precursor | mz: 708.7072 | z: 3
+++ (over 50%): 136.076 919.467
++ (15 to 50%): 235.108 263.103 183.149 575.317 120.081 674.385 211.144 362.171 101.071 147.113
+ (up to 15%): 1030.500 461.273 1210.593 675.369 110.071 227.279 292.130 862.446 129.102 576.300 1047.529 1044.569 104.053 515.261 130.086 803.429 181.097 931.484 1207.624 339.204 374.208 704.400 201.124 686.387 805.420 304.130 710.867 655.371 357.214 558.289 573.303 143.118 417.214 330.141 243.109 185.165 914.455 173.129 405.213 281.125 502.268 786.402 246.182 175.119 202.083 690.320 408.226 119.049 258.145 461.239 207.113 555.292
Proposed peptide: VGLSFSLPIYQGGMVNSQVK (prob. 90%)
Modified residues: none
Elemental formula: C96H154N24O28S
Theoretical neutral mass: 2123.1085 Da
Observed mass: 2123.100 Da
Order taken from the database: V1-S4, F5-L7, P8-I9, S17-Q18
Peak labels: imm Q at 101.07 | imm M at 104.05 | imm F at 120.08 | a(2)+ at 129.10 | y(1)-NH3+ at 130.09 | imm Y at 136.08 | y(1)+ at 147.11 | int LS-CO at 173.13 | int LP-CO at 183.15 | int LS at 201.12 | int NS at 202.08 | int SF-CO at 207.11 | int LP at 211.14 | int SF at 235.11 | int QGG at 243.11 | y(2)+ at 246.18 | int GLS at 258.15 | int YQ at 292.13 | int NSQ at 330.14 | b(4)-H2O+ at 339.20 | b(4)+ at 357.21 | int PIY at 374.21 | int IYQ at 405.21 | y(4)+ at 461.27 | int PIYQ at 502.27 | y(10)-H2O++ at 515.26 | y(5)-NH3+ at 558.29 | b(6)-H2O+ at 573.30 | y(5)+ at 575.32 | y(6)+ at 674.39 | b(7)-H2O+ at 686.39 | b(7)+ at 704.40 | y(13)++ at 710.87 | y(7)+ at 805.42 | y(8)+ at 862.45 | y(9)+ at 919.47 | y(10)-NH3+ at 1030.50 | y(10)+ at 1047.53 | y(11)+ at 1210.59

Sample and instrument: The sample was digested using trypsin. For these spectra the fragmentation method was HCD.